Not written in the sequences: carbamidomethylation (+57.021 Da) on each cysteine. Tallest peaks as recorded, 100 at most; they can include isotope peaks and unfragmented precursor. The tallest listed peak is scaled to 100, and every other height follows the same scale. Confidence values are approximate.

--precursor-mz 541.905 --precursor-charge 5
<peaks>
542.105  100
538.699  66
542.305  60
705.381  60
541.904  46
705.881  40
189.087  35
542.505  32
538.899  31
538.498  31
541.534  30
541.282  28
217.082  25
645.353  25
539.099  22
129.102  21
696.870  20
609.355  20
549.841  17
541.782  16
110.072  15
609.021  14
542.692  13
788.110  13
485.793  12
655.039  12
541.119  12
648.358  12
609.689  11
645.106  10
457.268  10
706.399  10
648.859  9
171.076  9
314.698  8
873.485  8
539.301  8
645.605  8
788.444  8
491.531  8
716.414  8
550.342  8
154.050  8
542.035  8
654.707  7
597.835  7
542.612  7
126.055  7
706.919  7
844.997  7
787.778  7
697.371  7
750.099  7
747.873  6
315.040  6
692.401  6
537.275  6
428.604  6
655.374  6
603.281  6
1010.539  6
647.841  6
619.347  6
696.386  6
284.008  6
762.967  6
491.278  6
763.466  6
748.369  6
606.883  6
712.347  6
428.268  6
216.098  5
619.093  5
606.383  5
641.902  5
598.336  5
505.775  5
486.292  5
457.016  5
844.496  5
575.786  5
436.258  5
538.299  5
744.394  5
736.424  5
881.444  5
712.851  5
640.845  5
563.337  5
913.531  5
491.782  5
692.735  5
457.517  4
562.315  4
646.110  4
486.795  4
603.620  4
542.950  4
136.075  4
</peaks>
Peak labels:
314.698  y5++
436.258  y7++ +KD
485.793  y8++ +V
549.841  y9++ +K
606.383  y10++ +L
641.902  y11++ +A
428.268  y11+++
762.967  y13++ +LE
844.496  y14++ +Y
563.337  y14+++
609.021  y15+++ +H
654.707  y16+++ +H
692.401  y17+++ +I
787.778  y20+++ +NTA
744.394  b7
881.444  b8 +H
647.841  b11++ +HYL
712.347  b12++ +E
747.873  b13++ +A
655.039  b17+++
538.299  parent-H2O^5
538.498  parent-NH3^5
541.904  parent^5
110.072  imm H
136.075  imm Y
428.604  y11+++ isotope
486.292  y8++ isotope
486.795  y8++ 2nd isotope
538.699  parent-NH3^5 isotope
538.899  parent-NH3^5 2nd isotope
539.099  parent-NH3^5 3rd isotope
542.105  parent^5 isotope
542.305  parent^5 2nd isotope
542.505  parent^5 3rd isotope
550.342  y9++ isotope
606.883  y10++ isotope
609.355  y15+++ isotope
609.689  y15+++ 2nd isotope
655.374  b17+++ isotope
692.735  y17+++ isotope
712.851  b12++ isotope
748.369  b13++ isotope
763.466  y13++ isotope
788.110  y20+++ isotope
788.444  y20+++ 2nd isotope
844.997  y14++ isotope
Hits:
1) KSENTAIHHYLEALKVKDRSPLR - very strong
Modified residues: none
Formula: C119H197N37O35
Theoretical neutral mass: 2704.4773 Da
Share of listed intensity explained: 53%
Backbone bonds with an ion: 14 of 22
Protein match: Interferon-induced protein with tetratricopeptide repeats 5 (IFIT5, Q13325)
Location: 391-413
Measured neutral mass: 2704.489 Da
Order not fixed by the main ion series: K1-E3, N4-A6, R19-R23

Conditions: Material from Homo sapiens was analysed. enzyme=trypsin. These are HCD spectra.